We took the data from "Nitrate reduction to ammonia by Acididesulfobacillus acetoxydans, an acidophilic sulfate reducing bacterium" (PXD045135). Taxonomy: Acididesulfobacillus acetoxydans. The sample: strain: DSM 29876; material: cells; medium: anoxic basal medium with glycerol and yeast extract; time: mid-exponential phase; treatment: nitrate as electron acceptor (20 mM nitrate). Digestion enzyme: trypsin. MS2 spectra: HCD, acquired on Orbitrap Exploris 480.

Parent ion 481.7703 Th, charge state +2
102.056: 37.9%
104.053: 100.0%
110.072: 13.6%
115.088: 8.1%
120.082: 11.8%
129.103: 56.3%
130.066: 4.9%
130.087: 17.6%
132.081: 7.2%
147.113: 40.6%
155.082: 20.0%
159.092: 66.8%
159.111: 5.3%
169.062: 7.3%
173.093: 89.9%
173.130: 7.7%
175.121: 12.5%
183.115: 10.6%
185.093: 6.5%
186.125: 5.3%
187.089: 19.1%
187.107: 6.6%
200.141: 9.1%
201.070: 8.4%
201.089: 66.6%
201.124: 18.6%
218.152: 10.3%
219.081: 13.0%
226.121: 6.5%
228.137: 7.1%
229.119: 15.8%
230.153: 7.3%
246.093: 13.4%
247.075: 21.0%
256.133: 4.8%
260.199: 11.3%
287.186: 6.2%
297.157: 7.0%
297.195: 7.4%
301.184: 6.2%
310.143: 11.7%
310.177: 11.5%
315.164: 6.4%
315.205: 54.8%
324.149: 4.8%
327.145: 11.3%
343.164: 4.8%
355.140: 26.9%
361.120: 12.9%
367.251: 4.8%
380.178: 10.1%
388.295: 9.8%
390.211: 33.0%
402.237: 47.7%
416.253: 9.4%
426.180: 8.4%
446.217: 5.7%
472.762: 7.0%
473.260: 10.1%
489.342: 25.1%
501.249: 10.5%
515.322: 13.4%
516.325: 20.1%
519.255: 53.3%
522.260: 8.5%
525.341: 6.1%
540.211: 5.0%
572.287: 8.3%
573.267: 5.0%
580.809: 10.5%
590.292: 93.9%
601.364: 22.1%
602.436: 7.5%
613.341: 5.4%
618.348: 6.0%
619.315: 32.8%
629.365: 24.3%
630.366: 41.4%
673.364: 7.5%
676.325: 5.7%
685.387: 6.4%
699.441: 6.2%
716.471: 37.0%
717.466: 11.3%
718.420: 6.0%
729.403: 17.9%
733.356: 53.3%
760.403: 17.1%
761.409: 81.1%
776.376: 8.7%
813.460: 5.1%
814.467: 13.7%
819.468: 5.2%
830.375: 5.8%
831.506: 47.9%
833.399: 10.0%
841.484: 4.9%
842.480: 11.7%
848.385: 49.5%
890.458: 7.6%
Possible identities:
1. MDNLTKLK: highly likely
Elemental formula: C41H75N11O13S
Intensity explained: 23%
Peaks accounted for:
147.113  y1
260.199  y2
388.295  y3
489.342  y4
716.471  y6
831.506  y7
416.253  y7++
247.075  b2
361.120  b3
129.103  y1-H2O
130.087  y1-NH3
699.441  y6-NH3
814.467  y7-NH3
219.081  a2
472.762  p-H2O++
473.260  p-NH3++
343.164  int DNL
104.053  M immonium
Looks chimeric with: EGWAETNR, 2+, precursor 481.72. Ions: y1 175.121, y3 390.211, y4 519.255, y5 590.292, y6 776.376, y7 833.399